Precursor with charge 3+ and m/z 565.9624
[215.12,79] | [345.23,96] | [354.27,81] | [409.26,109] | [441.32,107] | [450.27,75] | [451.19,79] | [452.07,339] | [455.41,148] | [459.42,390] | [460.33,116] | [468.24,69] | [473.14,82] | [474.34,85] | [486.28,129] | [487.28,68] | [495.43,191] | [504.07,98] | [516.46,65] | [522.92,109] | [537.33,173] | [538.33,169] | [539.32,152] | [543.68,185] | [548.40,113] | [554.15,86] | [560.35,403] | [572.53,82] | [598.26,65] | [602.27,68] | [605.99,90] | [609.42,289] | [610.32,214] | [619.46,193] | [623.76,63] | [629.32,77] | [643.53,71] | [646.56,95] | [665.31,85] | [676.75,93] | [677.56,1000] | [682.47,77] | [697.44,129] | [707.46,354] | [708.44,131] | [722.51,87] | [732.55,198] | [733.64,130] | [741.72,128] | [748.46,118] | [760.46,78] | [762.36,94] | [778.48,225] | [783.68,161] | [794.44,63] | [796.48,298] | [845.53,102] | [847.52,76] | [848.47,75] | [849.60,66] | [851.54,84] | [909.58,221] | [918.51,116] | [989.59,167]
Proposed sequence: VDATVFDVAAFTNLGR - 99%
Chemical formula: C76H118N20O24
Matched intensity: 35%
Backbone bonds with an ion: 9 of 15
Protein's organism: Cutibacterium granulosum
Precursor neutral mass: 1694.865 Da
Order taken from the database: V1-D2, A3-V5, F6-D7, L14-R16
What each peak is: 560.35 -> y5, 459.42 -> y4, 707.46 -> y6, 778.48 -> y7, 619.46 -> b12++, 495.43 -> b10++, 989.59 -> b10, 708.44 -> y6 13C, 486.28 -> b5, 741.72 -> y14++, 748.46 -> b7, 918.51 -> b9, 460.33 -> y4 13C, 441.32 -> y4-H2O, 345.23 -> y3, 605.99 -> y11++, 354.27 -> y6++, 215.12 -> b2, 760.46 -> y7-H2O, 847.52 -> b8, 468.24 -> b5-H2O

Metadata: Origin (species): Cutibacterium granulosum DSM 20700. Protein digestion was performed with trypsin. Peptides were fragmented with CID and the spectra were recorded on Orbitrap Fusion Lumos. MS2 resolution: low (0.5 m/z tolerance).